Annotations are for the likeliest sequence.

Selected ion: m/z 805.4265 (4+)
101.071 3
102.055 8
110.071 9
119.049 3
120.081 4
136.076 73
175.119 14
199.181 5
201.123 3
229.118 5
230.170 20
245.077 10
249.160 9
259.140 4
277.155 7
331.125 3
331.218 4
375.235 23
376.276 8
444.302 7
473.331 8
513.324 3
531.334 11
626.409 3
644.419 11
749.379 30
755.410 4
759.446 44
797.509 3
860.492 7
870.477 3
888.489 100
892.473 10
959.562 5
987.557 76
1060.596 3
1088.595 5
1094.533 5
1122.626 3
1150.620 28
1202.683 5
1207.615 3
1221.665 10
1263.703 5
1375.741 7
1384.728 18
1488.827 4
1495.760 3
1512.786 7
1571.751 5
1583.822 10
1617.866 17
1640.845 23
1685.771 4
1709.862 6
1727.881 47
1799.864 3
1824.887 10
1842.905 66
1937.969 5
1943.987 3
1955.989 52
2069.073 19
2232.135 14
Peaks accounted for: 175.119 is y1 +R, 375.235 is y3 +VT, 749.379 is y7, 1221.665 is y9 +K[TMT6plex]D, 1384.728 is y10 +Y, 1512.786 is y11 +Q, 1583.822 is y12 +A, 1640.845 is y13 +G, 1727.881 is y14 +S, 1842.905 is y15 +D, 1955.989 is y16 +I, 2069.073 is y17 +L, 2232.135 is y18 +Y, 331.218 is b1 +[TMT6plex]-T, 444.302 is b2 +L, 531.334 is b3 +S, 644.419 is b4 +L, 759.446 is b5 +D, 888.489 is b6 +E, 987.557 is b7 +V, 1150.620 is b8 +Y, 1263.703 is b9 +L, 259.140 is y2-NH3, 1495.760 is y11-NH3, 1709.862 is y14-H2O, 1824.887 is y15-H2O, 1937.969 is y16-H2O, 513.324 is b3-H2O, 626.409 is b4-H2O, 870.477 is b6-H2O, 1617.866 is b13-H2O, 860.492 is a6, 959.562 is a7, 1122.626 is a8, 201.123 is internal-LS, 229.118 is internal-LD, 245.077 is internal-DE, 249.160 is internal-YL-CO, 277.155 is internal-YL, 331.125 is internal-DSGA, 101.071 is imm(Q), 102.055 is imm(E), 136.076 is imm(Y), 230.170 is cleaved tag
Candidate: [TMT6plex]-TLSLDEVYLIDSGAQYK[TMT6plex]DGTTDVTR 0.99
Theoretical neutral mass: 3217.6760 Da
Explained intensity: 89%
Taxon: Homo sapiens
Residues whose order the peaks leave open: K17-D18, G19-D22, V23-T24

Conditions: Material from Homo sapiens was analysed. Recorded for this sample: material: esophageal biopsy; multiplexed: Barrett's esophagus, paired adjacent normal and non-Barrett's control biopsies. Protein cleavage by trypsin. Analysis was carried out on Q Exactive HF-X. Charge deconvolution was applied to those fragments whose charge was readable.